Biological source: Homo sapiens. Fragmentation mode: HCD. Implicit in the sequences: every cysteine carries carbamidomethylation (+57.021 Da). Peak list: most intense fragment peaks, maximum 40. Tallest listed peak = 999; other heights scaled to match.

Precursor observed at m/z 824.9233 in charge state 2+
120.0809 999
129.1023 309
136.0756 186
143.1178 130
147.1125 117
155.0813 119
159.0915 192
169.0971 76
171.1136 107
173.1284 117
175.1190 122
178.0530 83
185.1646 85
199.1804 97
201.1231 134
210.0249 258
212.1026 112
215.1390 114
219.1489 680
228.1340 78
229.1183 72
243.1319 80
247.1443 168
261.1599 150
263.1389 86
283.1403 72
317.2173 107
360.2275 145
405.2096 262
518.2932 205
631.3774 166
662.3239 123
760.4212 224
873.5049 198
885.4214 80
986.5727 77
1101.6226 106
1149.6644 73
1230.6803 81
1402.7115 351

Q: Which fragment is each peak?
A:
ion	m/z
y1 +K	147.1125
y4 +GNS	405.2096
y5 +I	518.2932
y6 +I	631.3774
y7 +E	760.4212
y8 +L	873.5049
y10 +DL	1101.6226
y13 +GDE	1402.7115
b2 +FV	247.1443
y1-H2O	129.1023
a2	219.1489
internal IG-CO	143.1178
internal IG	171.1136
internal DL-CO	201.1231
internal LE-CO	215.1390
internal DL	229.1183
internal LE	243.1319
F immonium	120.0809

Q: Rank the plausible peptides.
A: FVGDEDLLEIIGNSK
Match confidence: secure

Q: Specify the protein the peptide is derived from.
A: Cytoplasmic dynein 1 heavy chain 1 (DYNC1H1, Q14204), residues 1631 to 1645.

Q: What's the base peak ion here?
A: m/z 120.0809 is F immonium: the immonium ion of phenylalanine.

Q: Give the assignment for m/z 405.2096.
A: m/z 405.2096 = y4; the last 4 residues (GNSK), charge 1+.

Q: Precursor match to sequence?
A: Error in ppm: -2.1 (calculated m/z 824.9251).